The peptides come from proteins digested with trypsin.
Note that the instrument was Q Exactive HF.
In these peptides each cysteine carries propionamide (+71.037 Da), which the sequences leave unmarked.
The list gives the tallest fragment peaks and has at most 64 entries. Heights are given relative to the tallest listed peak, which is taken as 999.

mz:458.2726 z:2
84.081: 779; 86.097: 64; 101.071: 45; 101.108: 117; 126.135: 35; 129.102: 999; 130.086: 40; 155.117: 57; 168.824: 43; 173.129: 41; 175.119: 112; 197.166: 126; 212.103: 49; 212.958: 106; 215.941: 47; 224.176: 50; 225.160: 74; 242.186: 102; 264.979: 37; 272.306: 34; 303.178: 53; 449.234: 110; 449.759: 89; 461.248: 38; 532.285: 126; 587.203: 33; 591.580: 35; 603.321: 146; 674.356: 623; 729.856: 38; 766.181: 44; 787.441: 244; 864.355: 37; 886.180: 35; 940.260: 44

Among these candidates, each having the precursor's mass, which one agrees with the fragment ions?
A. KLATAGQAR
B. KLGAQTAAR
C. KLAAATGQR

Result: C, KLAAATGQR.

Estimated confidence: near certain, 99%
Ion assignments:
175.119,y1
303.178,y2
461.248,y4
532.285,y5
603.321,y6
674.356,y7
787.441,y8
242.186,b2
224.176,b2-H2O
225.160,b2-NH3
101.108,a1
449.759,prec-NH3²⁺
84.081,K-NH3 immonium
86.097,L/I immonium
101.071,Q immonium